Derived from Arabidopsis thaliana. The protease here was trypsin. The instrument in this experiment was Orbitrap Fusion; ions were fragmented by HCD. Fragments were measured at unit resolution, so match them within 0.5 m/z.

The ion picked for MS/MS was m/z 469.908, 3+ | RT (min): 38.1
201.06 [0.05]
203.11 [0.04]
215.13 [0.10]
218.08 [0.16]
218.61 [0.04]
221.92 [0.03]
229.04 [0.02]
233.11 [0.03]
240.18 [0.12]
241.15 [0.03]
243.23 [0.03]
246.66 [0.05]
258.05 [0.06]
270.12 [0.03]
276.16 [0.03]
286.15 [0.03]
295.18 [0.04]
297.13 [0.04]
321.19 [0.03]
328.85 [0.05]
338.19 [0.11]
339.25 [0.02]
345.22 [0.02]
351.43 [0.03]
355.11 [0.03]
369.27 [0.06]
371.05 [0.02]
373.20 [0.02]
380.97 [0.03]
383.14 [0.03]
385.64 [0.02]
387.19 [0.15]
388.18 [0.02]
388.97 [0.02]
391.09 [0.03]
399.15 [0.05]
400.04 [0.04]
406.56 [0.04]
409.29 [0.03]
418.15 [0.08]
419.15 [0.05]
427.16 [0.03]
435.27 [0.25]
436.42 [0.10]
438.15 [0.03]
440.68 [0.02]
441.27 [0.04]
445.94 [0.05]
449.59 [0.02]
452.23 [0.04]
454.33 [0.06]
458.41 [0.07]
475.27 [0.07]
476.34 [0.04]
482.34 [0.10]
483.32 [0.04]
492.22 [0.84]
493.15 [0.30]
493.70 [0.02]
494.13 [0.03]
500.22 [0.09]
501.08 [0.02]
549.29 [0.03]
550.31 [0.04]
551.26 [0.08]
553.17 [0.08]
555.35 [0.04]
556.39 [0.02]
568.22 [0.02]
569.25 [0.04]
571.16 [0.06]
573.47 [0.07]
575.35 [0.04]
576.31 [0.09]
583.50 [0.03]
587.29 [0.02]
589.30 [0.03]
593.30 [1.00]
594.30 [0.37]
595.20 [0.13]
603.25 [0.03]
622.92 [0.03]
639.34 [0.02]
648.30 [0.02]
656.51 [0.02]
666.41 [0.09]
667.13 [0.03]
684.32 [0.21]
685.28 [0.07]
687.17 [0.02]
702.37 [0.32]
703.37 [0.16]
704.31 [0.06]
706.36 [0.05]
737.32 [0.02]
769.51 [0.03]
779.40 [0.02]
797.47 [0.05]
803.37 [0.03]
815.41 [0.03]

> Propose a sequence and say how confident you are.
1. EKEISDITGPYR (99%)

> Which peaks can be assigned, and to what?
  218.08 y3++
  240.18 b2-H2O
  258.05 b2
  338.19 y2
  387.19 b3
  388.18 b3 isotope
  435.27 y3
  482.34 b4-H2O
  492.22 y4
  493.15 y4 isotope
  500.22 b4
  501.08 b4 isotope
  587.29 b5
  593.30 y5
  594.30 y5 isotope
  684.32 b6-H2O
  702.37 b6
  703.37 b6 isotope
  706.36 y6
  815.41 b7